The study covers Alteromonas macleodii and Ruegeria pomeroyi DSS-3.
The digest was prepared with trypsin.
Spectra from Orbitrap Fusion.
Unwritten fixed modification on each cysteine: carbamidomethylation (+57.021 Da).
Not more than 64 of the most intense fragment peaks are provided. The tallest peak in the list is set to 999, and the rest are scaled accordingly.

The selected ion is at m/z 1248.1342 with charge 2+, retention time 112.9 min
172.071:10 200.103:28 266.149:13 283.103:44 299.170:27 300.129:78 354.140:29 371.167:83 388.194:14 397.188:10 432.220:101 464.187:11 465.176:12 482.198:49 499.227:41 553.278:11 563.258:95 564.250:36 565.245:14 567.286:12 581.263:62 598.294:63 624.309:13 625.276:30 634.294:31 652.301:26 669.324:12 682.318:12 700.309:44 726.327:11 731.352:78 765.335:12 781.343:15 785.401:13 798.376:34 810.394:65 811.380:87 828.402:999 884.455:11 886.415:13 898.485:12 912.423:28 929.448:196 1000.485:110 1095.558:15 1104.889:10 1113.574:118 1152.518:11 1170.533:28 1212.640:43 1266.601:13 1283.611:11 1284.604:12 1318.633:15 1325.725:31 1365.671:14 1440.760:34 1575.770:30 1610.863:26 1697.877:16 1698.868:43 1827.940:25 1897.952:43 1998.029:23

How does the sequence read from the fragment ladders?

The 2+ precursor at m/z 1248.1342 corresponds to a neutral mass of 2494.254 Da.

y fragments, read from the C-terminus, starting with one water and one proton (19.018):
y? 432.220: +413.202 = unidentified residues
y? 563.258: +131.038 = M
y? 634.294: +71.036 = A
y? 731.352: +97.058 = P
y? 828.402: +97.050 = P
y? 929.448: +101.046 = T
y? 1000.485: +71.037 = A
y? 1113.574: +113.089 = L/I
y? 1212.640: +99.066 = V
y? 1325.725: +113.085 = L/I
y? 1440.760: +115.035 = D
y? 1610.863: +170.103 = a gap that may be A + V, or G + L/I (this step gives no order)
y? 1697.877: +87.014 = S
y? 1897.952: +200.075 = a gap that may be A + E (this step gives no order)
Remaining mass between the last y ion and MH+: 597.31 = unidentified residues

Starting from a proton (1.007), the b series reads from the N-terminus:
b2 172.071: +171.064 = a gap that may be G + N (this step gives no order)
b3 300.129: +128.058 = Q
b4 371.167: +71.038 = A
b5 499.227: +128.060 = Q
b6 598.294: +99.067 = V
b7 669.324: +71.030 = A
b8 798.376: +129.052 = E
b? 1170.533: +372.157 = possibly W + W
b? 1283.611: +113.078 = L/I

Putting the steps together: {171.064}QAQVAES{170.103}DLVLATPPAM{413.202}. This is not a full sequence. Read L as L or I.

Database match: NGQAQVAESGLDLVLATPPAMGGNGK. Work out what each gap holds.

NG weighs 171.064, for the gap of 171.064.
GL weighs 170.106, for the gap of 170.103.
GGNGK weighs 413.202, for the gap of 413.202.
Whole peptide: calculated 2494.249 Da, measured 2494.254.

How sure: secure
Annotation: 172.071 is b2; 200.103 is internal-QA; 266.149 is internal-PPA; 283.103 is b3-17; 299.170 is internal-AQV; 300.129 is b3; 354.140 is b4-17; 371.167 is b4; 397.188 is internal-PPAM; 432.220 is y5; 482.198 is b5-17; 499.227 is b5; 563.258 is y6; 581.263 is b6-17; 598.294 is b6; 634.294 is y7; 652.301 is b7-17; 669.324 is b7; 731.352 is y8; 781.343 is b8-17; 798.376 is b8; 811.380 is y9-17; 828.402 is y9; 912.423 is y10-17; 929.448 is y10; 1000.485 is y11; 1095.558 is y12-18; 1113.574 is y12; 1152.518 is b12-18; 1170.533 is b12; 1212.640 is y13; 1266.601 is b13-17; 1283.611 is b13; 1284.604 is b13 isotope; 1325.725 is y14; 1365.671 is b14-17; 1440.760 is y15; 1610.863 is y17; 1697.877 is y18; 1897.952 is y20